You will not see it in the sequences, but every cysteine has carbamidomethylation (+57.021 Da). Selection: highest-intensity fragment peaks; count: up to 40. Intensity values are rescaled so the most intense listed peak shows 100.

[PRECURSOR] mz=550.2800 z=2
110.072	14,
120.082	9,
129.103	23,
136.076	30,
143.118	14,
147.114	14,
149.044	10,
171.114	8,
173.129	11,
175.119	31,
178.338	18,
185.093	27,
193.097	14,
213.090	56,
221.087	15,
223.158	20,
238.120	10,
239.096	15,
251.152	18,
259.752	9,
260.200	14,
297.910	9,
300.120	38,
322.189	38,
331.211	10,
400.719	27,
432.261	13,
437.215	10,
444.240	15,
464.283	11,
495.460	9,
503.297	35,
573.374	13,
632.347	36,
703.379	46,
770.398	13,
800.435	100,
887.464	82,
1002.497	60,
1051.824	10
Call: PDSPAEASGLR, 0.99
Calculated mass: 1098.5306 Da
Share of listed intensity explained: 62%
Protein: Na(+)/H(+) exchange regulatory cofactor NHE-RF1 (NHERF1, O14745)
Protein positions: 184-194
Measured neutral mass: 1098.545 Da
Residues the ladder does not order: S8-L10
Labelled peaks:
110.072	14 <?>,
120.082	9 <?>,
129.103	23 <?>,
136.076	30 <?>,
143.118	14 <int GL-CO>,
147.114	14 <?>,
149.044	10 <?>,
171.114	8 <int GL>,
173.129	11 <?>,
175.119	31 <y1>,
178.338	18 <?>,
185.093	27 <a2>,
193.097	14 <?>,
213.090	56 <b2>,
221.087	15 <?>,
223.158	20 <?>,
238.120	10 <?>,
239.096	15 <?>,
251.152	18 <?>,
259.752	9 <?>,
260.200	14 <?>,
297.910	9 <?>,
300.120	38 <b3>,
322.189	38 <?>,
331.211	10 <?>,
400.719	27 <y8 2+>,
432.261	13 <y4>,
437.215	10 <?>,
444.240	15 <y9 2+>,
464.283	11 <?>,
495.460	9 <?>,
503.297	35 <y5>,
573.374	13 <?>,
632.347	36 <y6>,
703.379	46 <y7>,
770.398	13 <?>,
800.435	100 <y8>,
887.464	82 <y9>,
1002.497	60 <y10>,
1051.824	10 <?>

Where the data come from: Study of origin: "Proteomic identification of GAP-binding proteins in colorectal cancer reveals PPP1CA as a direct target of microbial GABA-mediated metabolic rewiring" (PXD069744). The sample is from Homo sapiens. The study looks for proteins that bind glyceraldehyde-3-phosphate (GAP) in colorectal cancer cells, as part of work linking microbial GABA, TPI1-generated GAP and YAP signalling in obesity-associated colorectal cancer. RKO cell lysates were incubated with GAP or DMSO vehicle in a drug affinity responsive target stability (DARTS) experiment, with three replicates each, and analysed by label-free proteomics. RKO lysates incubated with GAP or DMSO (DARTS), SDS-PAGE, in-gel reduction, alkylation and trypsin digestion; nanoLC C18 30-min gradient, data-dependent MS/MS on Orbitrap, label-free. Conditions of this sample: strain: RKO; material: cell lysate; health: colorectal cancer; treatment: glyceraldehyde 3-phosphate. Peptides were produced with trypsin as the protease. Acquisition: HCD on Orbitrap Fusion Lumos.